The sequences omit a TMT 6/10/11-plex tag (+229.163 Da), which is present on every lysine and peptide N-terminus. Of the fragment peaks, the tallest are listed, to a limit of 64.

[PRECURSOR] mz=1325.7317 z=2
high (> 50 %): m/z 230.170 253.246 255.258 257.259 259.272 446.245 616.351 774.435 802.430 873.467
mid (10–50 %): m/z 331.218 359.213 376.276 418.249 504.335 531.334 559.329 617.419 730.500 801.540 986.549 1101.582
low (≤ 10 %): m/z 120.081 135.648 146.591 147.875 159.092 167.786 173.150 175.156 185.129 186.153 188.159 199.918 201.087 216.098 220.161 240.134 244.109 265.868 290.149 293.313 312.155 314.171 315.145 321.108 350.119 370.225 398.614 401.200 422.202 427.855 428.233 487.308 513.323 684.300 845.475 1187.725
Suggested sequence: ESLGWAIDTNFGSLEALIQK, 99%
PTMs: only the fixed ones
Calculated mass: 2649.4420 Da
Bonds covered: 14 of 19
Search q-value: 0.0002
Assignments: 616.351 [b4]; 230.170 [cleaved tag]; 873.467 [b6]; 774.435 [a5]; 802.430 [b5]; 446.245 [b2]; 504.335 [y2]; 359.213 [b1]; 376.276 [y1]; 559.329 [b3]; 617.419 [y3]; 986.549 [b7]; 801.540 [y5]; 531.334 [a3]; 1101.582 [b8]; 331.218 [a1]; 418.249 [a2]; 730.500 [y4]; 1187.725 [y9]; 428.233 [b2-H2O]; 845.475 [a6]; 487.308 [y2-NH3]; 315.145 [int GWA]; 314.171 [int LEA]; 401.200 [int AIDT]; 244.109 [int GW]; 159.092 [W immonium]; 120.081 [F immonium]; 216.098 [int TN]; 185.129 [int AI]; 201.087 [int EA]

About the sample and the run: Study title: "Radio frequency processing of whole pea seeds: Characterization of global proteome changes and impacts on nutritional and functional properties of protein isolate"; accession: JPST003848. Sample from Lathyrus oleraceus subsp. oleraceus. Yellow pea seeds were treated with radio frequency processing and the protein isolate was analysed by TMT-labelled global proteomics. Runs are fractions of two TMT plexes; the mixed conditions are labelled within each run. Recorded for this sample: material: seed protein isolate. The digesting enzyme was trypsin. MS instrument: Q Exactive.